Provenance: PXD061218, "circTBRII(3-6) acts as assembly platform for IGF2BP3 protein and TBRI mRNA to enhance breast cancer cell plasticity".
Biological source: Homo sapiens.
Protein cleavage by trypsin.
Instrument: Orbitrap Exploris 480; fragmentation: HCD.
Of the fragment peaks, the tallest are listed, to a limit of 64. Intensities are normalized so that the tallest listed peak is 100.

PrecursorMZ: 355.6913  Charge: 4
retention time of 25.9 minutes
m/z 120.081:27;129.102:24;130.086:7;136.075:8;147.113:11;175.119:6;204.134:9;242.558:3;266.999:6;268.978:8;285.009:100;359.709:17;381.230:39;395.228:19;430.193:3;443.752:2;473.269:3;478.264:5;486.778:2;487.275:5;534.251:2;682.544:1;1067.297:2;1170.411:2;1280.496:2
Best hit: RPRPPNAPSQDGK, probability 99%
Mass error: -1.2 ppm
Matched intensity: 33%
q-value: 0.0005
Protein match: Y-box-binding protein 3 (YBX3, P16989)
Protein positions: 338-350
Taxon: Homo sapiens
Precursor neutral mass: 1418.736 Da
Interpreted peaks: 129.102 is y_1-H2O; 130.086 is y_1-NH3; 147.113 is y_1; 204.134 is y_2; 359.709 is b_6(2+); 395.228 is b_7(2+); 430.193 is y_4-NH3; 443.752 is b_8(2+); 478.264 is b_9-H2O(2+); 487.275 is b_9(2+); 534.251 is y_5